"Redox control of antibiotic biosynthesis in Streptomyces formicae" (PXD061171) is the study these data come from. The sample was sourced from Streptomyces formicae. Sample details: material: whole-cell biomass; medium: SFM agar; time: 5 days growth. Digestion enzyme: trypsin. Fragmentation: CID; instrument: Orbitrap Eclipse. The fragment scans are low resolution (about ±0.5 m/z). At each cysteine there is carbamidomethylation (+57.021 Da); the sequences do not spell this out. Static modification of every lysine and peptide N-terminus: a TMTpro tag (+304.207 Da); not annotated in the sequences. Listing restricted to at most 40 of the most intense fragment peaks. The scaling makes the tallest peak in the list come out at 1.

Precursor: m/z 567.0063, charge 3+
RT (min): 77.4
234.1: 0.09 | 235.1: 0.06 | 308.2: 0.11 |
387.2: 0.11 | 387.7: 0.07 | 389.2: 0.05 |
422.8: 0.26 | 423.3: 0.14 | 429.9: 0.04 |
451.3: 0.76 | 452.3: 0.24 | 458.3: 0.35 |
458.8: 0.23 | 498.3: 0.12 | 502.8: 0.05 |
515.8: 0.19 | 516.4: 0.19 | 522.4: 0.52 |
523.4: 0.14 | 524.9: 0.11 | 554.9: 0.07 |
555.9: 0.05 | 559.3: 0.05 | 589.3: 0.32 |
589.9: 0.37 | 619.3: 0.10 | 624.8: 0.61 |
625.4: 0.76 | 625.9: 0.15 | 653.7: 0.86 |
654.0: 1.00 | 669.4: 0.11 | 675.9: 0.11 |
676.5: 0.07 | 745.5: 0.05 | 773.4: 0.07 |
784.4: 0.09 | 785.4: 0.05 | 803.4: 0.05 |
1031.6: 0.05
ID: ANLAVAADFAK, high, 99%
Modified residues: only the fixed ones
Elemental formula: C65[13C]14H129N15[15N]4O21
Monoisotopic mass: 1697.9962 Da
Precursor error: +0.5 ppm
Source protein: Hydroxypyruvate isomerase (KY5_6539c, A0A291QJ56)
Protein positions: 97-107
Order not shown by the fragments: A1-V5
Ions assigned:
* 387.2 = b5^2+
* 422.8 = b6^2+
* 451.3 = y1
* 452.3 = y1 isotope
* 458.3 = b7^2+
* 515.8 = b8^2+
* 522.4 = y2
* 523.4 = y2 isotope
* 589.3 = b9^2+
* 624.8 = b10^2+
* 669.4 = y3
* 773.4 = b5
* 784.4 = y4
* 785.4 = y4 isotope